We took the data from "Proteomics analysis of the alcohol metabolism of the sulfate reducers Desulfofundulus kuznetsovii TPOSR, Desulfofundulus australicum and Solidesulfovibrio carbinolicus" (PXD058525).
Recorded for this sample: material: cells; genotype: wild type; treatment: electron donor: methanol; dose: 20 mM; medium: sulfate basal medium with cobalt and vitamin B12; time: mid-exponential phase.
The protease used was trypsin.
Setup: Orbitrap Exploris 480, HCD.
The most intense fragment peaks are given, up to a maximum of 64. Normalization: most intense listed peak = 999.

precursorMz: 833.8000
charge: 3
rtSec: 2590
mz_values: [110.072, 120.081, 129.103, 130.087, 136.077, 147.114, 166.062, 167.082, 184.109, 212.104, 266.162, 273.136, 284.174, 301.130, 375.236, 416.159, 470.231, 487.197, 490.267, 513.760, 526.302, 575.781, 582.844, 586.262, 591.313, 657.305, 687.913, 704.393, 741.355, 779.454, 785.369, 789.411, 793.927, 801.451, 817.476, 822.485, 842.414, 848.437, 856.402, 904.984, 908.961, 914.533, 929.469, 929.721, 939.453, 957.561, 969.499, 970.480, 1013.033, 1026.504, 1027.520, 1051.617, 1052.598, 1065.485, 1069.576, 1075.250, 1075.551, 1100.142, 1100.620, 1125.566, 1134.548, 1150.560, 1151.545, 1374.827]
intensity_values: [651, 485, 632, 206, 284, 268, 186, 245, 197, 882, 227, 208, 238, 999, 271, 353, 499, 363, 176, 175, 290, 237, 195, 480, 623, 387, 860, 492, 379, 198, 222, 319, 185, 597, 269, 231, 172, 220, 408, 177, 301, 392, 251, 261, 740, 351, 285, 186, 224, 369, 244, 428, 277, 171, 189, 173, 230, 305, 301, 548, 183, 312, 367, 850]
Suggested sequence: YHDAVAQAIGVPILHIGDAVAAAVK (firm)
Calculated mass: 2498.3645 Da; Intensity explained: 51%; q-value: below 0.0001; Measured neutral mass: 2498.378 Da; Stretches of unproven order: Y1-H2, P12-I13, G17-V24
Assignments: 147.11 is y1, 801.45 is y9, 914.53 is y10, 1051.62 is y11, 526.30 is y11(2+), 582.84 is y12(2+), 1374.83 is y14, 687.91 is y14(2+), 822.49 is y17(2+), 957.56 is y20(2+), 1100.14 is y23(2+), 301.13 is b2, 416.16 is b3, 487.20 is b4, 586.26 is b5, 657.31 is b6, 785.37 is b7, 856.40 is b8, 969.50 is b9, 1026.50 is b10, 513.76 is b10(2+), 1125.57 is b11, 129.10 is y1-H2O, 130.09 is y1-NH3, 273.14 is a2, 110.07 is immonium H, 136.08 is immonium Y